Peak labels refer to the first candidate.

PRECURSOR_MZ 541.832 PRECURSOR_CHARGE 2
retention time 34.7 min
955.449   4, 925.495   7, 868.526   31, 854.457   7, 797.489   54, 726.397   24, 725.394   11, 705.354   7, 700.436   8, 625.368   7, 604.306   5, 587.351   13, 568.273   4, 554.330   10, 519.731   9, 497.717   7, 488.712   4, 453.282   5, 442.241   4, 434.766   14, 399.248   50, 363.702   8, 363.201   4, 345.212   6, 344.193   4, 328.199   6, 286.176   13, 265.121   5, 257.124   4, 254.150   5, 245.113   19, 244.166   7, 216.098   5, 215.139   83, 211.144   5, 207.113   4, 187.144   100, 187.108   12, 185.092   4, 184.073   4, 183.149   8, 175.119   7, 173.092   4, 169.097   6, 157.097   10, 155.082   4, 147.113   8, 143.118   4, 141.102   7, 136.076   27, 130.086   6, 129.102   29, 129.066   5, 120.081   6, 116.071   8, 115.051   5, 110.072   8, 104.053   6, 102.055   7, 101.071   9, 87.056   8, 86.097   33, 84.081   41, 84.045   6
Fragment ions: 147.113: y1 +K, 244.166: y2 +P, 345.212: y3 +T, 587.351: y4 +K[GG], 700.436: y5 +I, 797.489: y6 +P, 399.248: y6²⁺, 868.526: y7 +A, 434.766: y7²⁺, 215.139: b2 +TL, 286.176: b3 +A, 129.102: y1-H2O, 130.086: y1-NH3, 187.144: a2, 141.102: internal-AP-CO, 169.097: internal-AP, 183.149: internal-PI-CO, 211.144: internal-PI, 344.193: internal-K[GG]T, 453.282: internal-PIK[GG], 554.330: internal-PIK[GG]T, 84.081: imm. K-NH3, 86.097: imm. L/I
Assignment: TLAPIK[GG]TPK
Match confidence: 99%
Monoisotopic mass: 1081.6495 Da; Explained intensity: 64%; Termini: one end was not made by the enzyme; Order taken from the database: T1-L2

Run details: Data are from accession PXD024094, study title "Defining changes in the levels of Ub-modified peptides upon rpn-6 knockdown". The sample was taken from Caenorhabditis elegans. Study of how proteasome loss changes ubiquitinated peptides in young adult Caenorhabditis elegans. Day-5 adult worms were fed control vector RNAi or rpn-6 RNAi, and diGly-modified peptides were enriched and quantified label-free. Conditions of this sample: material: whole worms; genotype: wild type; time: day 5 of adulthood; extract: diGly (K-ε-GG) peptide enrichment; treatment: vector RNAi (control). Proteins were subjected to digestion with trypsin. The measurements used Q Exactive HF as the mass spectrometer and HCD for fragmentation.